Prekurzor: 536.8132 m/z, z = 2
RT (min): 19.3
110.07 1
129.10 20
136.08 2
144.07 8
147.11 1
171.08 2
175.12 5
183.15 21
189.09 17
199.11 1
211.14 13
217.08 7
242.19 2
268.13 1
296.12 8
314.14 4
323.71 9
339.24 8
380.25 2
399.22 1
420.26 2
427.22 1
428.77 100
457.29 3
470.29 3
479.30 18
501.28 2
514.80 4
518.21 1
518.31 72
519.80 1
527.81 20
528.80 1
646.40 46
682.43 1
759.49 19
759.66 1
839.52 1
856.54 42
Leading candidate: DTPIKPVFR
Estimated confidence: 50%
Alternative assignments: DTPLKPVFR [50%]
Ions assigned (first sequence): 428.77 -> y7++, 518.31 -> y4+, 646.40 -> y5+, 856.54 -> y7+, 183.15 -> PI-CO internal, 527.81 -> precursor-H2O++, 759.49 -> y6+, 479.30 -> y8++, 189.09 -> a2+, 211.14 -> PI internal, 323.71 -> y5++, 296.12 -> b3-H2O+, 339.24 -> PIK internal, 217.08 -> b2+, 175.12 -> y1+, 314.14 -> b3+, 470.29 -> y8-H2O++, 242.19 -> IK internal, 501.28 -> y4-NH3+, 420.26 -> y7-NH3++, 380.25 -> y6++, 682.43 -> PIKPVF internal, 399.22 -> a4+, 839.52 -> y7-NH3+, 199.11 -> TP internal, 427.22 -> b4+

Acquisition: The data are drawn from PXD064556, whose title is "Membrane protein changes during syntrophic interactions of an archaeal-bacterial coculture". Species in the dataset: Nitratidesulfovibrio vulgaris str. Hildenborough and Methanococcus maripaludis S2. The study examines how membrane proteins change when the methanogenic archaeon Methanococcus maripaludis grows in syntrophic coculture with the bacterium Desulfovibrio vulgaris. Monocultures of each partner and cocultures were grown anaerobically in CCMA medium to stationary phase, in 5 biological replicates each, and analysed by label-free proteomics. enzyme=trypsin. Spectra were recorded on Orbitrap Exploris 480 using HCD fragmentation.